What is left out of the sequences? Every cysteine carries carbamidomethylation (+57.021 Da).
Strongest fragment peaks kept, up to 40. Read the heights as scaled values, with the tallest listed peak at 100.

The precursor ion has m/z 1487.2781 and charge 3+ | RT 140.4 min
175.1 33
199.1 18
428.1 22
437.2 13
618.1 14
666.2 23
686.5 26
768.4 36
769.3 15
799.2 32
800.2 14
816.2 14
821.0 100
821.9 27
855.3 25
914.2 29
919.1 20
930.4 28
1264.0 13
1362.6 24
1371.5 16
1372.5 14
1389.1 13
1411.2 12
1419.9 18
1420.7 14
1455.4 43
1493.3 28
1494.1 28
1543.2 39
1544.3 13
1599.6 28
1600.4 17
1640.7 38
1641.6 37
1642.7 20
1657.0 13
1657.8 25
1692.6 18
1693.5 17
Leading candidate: TPS[+79.9663]CSADDYADLVFDCADSQHSTPVPTAPTSACSPSFFDR (45%) or TPSCS[+79.9663]ADDYADLVFDCADSQHSTPVPTAPTSACSPSFFDR (35%) or T[+79.9663]PSCSADDYADLVFDCADSQHSTPVPTAPTSACSPSFFDR (5%)
These differ only in where the modification sits.
Measured neutral mass: 4458.812 Da
Labelled peaks (best match): 175.1 y1, 199.1 b2, 428.1 b4-H3PO4 or y7²⁺, 437.2 y3, 666.2 b6-H2O, 686.5 y12²⁺, 768.4 y6, 769.3 y6 13C, 799.2 b7, 800.2 b7 13C, 816.2 b8-H3PO4, 821.0 y15²⁺, 855.3 y7, 914.2 b8, 919.1 y17²⁺, 1264.0 b23-H3PO4²⁺, 1371.5 y12, 1372.5 y12 13C, 1419.9 y26²⁺, 1493.3 y27²⁺, 1599.6 y29²⁺, 1640.7 y15, 1641.6 y15 13C, 1657.0 y30²⁺, 1692.6 y31²⁺

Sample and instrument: enzyme=trypsin. These are HCD spectra. Fragment m/z values are accurate only to about 0.5.